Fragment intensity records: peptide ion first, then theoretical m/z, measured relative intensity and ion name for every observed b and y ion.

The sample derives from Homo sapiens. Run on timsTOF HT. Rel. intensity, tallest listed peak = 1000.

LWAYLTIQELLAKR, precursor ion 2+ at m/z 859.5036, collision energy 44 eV
371.208(1000) = b3
300.171(508) = b2
970.604(486) = y8
534.271(475) = b4
1071.652(401) = y9
857.520(373) = y7
1418.837(373) = y12
374.251(339) = y3
729.462(339) = y6
487.335(316) = y4
748.403(305) = b6
600.419(299) = y5
647.355(294) = b5
1347.799(282) = y11
303.214(271) = y2
1231.672(237) = b10
1184.736(181) = y10
861.487(175) = b7
1118.588(175) = b9

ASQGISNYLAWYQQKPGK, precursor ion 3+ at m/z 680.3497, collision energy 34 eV
791.904(1000) = y13^2
517.775(928) = y8^2
940.986(775) = y16^2
685.399(703) = y6
301.187(577) = y3
876.957(522) = y15^2
848.446(504) = y14^2
848.462(469) = y7
429.282(459) = y4
1034.542(441) = y8
1105.579(378) = y9

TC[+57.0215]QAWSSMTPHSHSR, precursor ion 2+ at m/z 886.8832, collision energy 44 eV
461.181(1000) = b4
1126.506(864) = y10
390.144(852) = b3
262.151(784) = y2
1039.474(705) = y9
720.354(659) = y6
647.261(625) = b5
1053.413(625) = b9
821.401(523) = y7
1312.585(466) = y11
1383.622(455) = y12
952.442(375) = y8
1511.681(352) = y13
623.301(330) = y5

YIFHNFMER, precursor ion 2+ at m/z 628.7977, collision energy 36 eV
980.441(1000) = y7
675.325(795) = b5
304.162(582) = y2
277.155(533) = b2
696.313(484) = y5
953.434(475) = b7
833.372(467) = y6
424.223(434) = b3
1082.476(434) = b8
582.270(426) = y4
1093.525(303) = y8
435.202(238) = y3

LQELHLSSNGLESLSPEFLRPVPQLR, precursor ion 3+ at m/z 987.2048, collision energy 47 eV
1113.598(1000) = y20^2
484.277(842) = b4
819.970(516) = y14^2
621.336(512) = b5
734.420(512) = b6
1170.140(484) = y21^2
1238.669(417) = y22^2
969.544(386) = y17^2
941.033(354) = y16^2
776.454(346) = y13^2
704.857(339) = b13^2
242.150(331) = b2
371.193(319) = b3
804.915(319) = b15^2
884.491(319) = y15^2
563.348(311) = y9^2
676.396(311) = y11^2
1336.706(280) = b24^2
1295.211(260) = y23^2
1321.675(256) = b12
908.484(220) = b8
719.912(213) = y12^2
1359.732(205) = y24^2
612.383(197) = y5
709.436(181) = y6
1125.689(173) = y9
1408.707(169) = b13
627.870(165) = y10^2
1026.565(161) = y18^2
821.452(154) = b7
513.314(150) = y4
1272.677(150) = b23^2
1022.527(146) = b9
1079.548(146) = b10
1070.081(142) = y19^2
1224.150(114) = b22^2
1192.632(110) = b11

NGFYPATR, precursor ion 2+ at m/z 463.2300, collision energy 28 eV
444.257(1000) = y4
754.388(434) = y6
607.320(116) = y5
319.140(88) = b3
347.204(66) = y3
276.167(51) = y2
811.410(48) = y7
482.203(22) = b4

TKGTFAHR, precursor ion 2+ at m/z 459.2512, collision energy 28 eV
530.283(1000) = y4
688.353(992) = y6
631.331(605) = y5
816.448(437) = y7
312.178(286) = y2
743.383(277) = b7

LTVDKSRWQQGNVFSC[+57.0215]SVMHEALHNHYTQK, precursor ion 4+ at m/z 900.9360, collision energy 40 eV
800.462(1000) = b7
650.344(800) = b11^2
707.365(800) = b12^2
429.234(792) = b4
873.950(783) = b15^2
1180.039(722) = y20^2
676.341(705) = y5
756.900(696) = b13^2
1047.015(617) = b18^2
971.438(583) = y16^2
539.282(574) = y4
689.337(574) = y11^2
621.833(565) = b10^2
1044.973(565) = y17^2
754.857(548) = y12^2
1112.536(539) = b19^2
847.907(522) = y14^2
557.804(504) = b9^2
790.384(504) = y6
376.219(496) = y3
1244.068(487) = y21^2
927.443(469) = y7
1181.065(435) = b20^2
1040.527(426) = y8
1094.507(426) = y18^2
1151.528(417) = y19^2
1377.666(383) = y11
557.329(348) = b5
1245.586(339) = b21^2
1240.607(270) = y10
986.542(252) = b8
804.391(244) = y13^2

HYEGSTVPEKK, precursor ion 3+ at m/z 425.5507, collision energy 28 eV
501.303(1000) = y4
301.130(455) = b2
275.208(303) = y2
574.226(260) = b5
675.273(245) = b6
487.194(179) = b4
600.372(173) = y5
430.172(163) = b3
404.250(150) = y3
251.155(86) = y4^2
701.419(53) = y6
774.342(52) = b7
287.616(49) = b5^2
351.213(32) = y6^2
436.201(30) = b8^2
845.473(17) = y8
300.689(12) = y5^2

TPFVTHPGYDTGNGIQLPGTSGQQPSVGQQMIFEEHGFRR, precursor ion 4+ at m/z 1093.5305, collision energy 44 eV
1287.119(1000) = y23^2
1210.082(860) = y21^2
1000.489(779) = b9
722.828(676) = b14^2
401.209(669) = y6^2
843.400(566) = b16^2
899.942(551) = b17^2
1238.593(537) = y22^2
779.370(427) = b15^2
1407.691(412) = y25^2
1115.516(368) = b10
1343.661(368) = y24^2
1159.558(331) = y20^2
1023.502(316) = y17^2
694.318(309) = b13^2
959.473(309) = y16^2
1087.532(309) = y18^2
683.351(257) = b6
445.245(235) = b4
1444.649(235) = b14
672.369(228) = y5
1027.503(198) = b20^2